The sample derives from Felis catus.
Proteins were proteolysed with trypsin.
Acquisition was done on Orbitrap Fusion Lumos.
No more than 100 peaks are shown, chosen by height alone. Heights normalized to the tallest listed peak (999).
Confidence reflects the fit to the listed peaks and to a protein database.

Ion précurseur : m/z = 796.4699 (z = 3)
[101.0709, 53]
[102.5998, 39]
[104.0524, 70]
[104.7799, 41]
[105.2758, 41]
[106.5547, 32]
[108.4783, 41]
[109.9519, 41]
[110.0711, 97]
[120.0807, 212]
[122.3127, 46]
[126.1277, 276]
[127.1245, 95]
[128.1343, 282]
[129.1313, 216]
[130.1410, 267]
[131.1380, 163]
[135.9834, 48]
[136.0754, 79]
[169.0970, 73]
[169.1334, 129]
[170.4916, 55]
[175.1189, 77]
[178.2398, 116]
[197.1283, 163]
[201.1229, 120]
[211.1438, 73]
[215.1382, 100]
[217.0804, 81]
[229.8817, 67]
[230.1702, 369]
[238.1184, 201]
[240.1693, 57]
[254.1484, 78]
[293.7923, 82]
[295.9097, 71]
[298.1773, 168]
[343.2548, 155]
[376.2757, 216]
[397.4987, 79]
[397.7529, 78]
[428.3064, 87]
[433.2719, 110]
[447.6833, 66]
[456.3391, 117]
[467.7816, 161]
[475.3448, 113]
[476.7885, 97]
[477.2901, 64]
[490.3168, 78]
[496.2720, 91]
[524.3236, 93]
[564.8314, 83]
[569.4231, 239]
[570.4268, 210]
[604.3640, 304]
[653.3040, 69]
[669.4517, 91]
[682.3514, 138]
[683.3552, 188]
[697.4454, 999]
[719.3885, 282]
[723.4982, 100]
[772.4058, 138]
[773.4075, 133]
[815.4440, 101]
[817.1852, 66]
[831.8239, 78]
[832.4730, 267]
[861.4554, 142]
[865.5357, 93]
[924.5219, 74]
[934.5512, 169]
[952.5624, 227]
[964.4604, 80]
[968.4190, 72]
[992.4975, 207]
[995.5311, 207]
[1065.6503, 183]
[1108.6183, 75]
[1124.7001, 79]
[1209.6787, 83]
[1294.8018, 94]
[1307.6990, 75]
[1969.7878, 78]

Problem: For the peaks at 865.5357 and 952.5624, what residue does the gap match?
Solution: Gap of 87.0267 observed, consistent with residue mass 87.0320 for serine (S).

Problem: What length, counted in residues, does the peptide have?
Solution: It has 18 residues.

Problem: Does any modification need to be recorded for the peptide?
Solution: Yes. Modification entry: a TMT 6/10/11-plex tag on the N-terminus and a TMT 6/10/11-plex tag on K18.

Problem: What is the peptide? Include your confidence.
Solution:
- [+229.1629]-LPSGLPASLLTLYLDNNK[+229.1629] (confidence 99%)

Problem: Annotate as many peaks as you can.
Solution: 126.13 is tag reporter | 127.12 is tag reporter | 128.13 is tag reporter | 129.13 is tag reporter | 130.14 is tag reporter | 131.14 is tag reporter | 136.08 is imm. Y | 230.17 is whole tag | 343.25 is b1 | 376.28 is y1 | 490.32 is y2 | 604.36 is y3 | 669.45 is a5 | 697.45 is b5 | 719.39 is y4 | 815.44 is y5-NH3 | 832.47 is y5 | 865.54 is b7 | 934.55 is b8-H2O | 952.56 is b8 | 995.53 is y6 | 1065.65 is b9 | 1108.62 is y7 | 1209.68 is y8

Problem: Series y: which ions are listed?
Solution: y1, y2, y3, y4, y5, y6, y7 and y8.

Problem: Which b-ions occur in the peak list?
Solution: b1, b5, b7, b8 and b9.